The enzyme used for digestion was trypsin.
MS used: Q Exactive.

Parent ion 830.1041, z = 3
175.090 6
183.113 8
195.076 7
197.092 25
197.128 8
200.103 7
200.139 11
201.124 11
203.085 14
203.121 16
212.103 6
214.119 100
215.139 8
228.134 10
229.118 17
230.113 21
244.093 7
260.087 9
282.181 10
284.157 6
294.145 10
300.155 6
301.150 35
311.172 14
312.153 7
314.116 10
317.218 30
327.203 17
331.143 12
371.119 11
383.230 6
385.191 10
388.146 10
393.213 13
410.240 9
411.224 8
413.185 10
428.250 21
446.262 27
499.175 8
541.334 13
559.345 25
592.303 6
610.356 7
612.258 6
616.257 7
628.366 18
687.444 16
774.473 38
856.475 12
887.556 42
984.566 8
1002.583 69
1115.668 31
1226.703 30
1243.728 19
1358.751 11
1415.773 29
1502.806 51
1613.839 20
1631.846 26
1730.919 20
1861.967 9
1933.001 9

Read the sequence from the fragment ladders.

The precursor's neutral mass is 2487.290 Da, given m/z 830.1041 and charge 3+.

The y-ion series, read from the C-terminus, with a start of 19.018 (water plus a proton):
y? 317.218: +298.200 = residues left unassigned
y? 446.262: +129.044 = E
y? 559.345: +113.083 = L/I
y? 687.444: +128.099 = K
y? 774.473: +87.029 = S
y? 887.556: +113.083 = L/I
y? 1002.583: +115.027 = D
y? 1115.668: +113.085 = L/I
y? 1243.728: +128.060 = Q
y? 1358.751: +115.023 = D
y? 1415.773: +57.022 = G
y? 1502.806: +87.033 = S
y? 1631.846: +129.040 = E
y? 1730.919: +99.073 = V
y? 1861.967: +131.048 = M
y? 1933.001: +71.034 = A
Gap from the last y ion to MH+: 555.30 = residues left unassigned

Beginning at a proton (1.007), read the b ions from the N-terminus:
b2 214.119: +213.112 = a gap, perhaps G + R, or N + V
b3 327.203: +113.084 = L/I
b4 428.250: +101.047 = T

b 428.250 plus y 1933.001 differs from the neutral mass plus two protons by 128.05 = Q

Reading, N- to C-terminus: [gap 213.112]LTQAMVESGDQLDLSKLE[gap 298.200] (unresolved stretches are given as masses). I and L are not distinguished.

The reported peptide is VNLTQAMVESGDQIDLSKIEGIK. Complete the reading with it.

213.112 Da is VN, whose residues add up to 213.111.
298.200 Da is GIK, whose residues add up to 298.200.
Calculated mass 2487.289 Da; observed 2487.290 Da.

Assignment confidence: almost certain, 99%
Peak annotations: 317.218: y3 | 446.262: y4 | 559.345: y5 | 687.444: y6 | 774.473: y7 | 887.556: y8 | 1002.583: y9 | 1115.668: y10 | 1243.728: y11 | 1358.751: y12 | 1415.773: y13 | 1502.806: y14 | 1631.846: y15 | 1730.919: y16 | 1861.967: y17 | 1933.001: y18 | 214.119: b2 | 327.203: b3 | 428.250: b4 | 541.334: y5-H2O | 984.566: y9-H2O | 1226.703: y11-NH3 | 1613.839: y15-H2O | 197.092: b2-NH3 | 410.240: b4-H2O | 411.224: b4-NH3 | 175.090: AM-CO internal | 183.113: LS-H2O internal | 197.128: LT-H2O internal | 200.103: QA internal | 200.139: NL-CO internal | 201.124: LS internal | 203.085: AM internal | 212.103: TQ-H2O internal | 215.139: LT internal | 228.134: NL internal | 229.118: VE internal | 230.113: TQ internal | 244.093: DQ internal | 260.087: SGD internal | 300.155: IEG internal | 301.150: TQA internal | 331.143: QAM internal | 388.146: SGDQ internal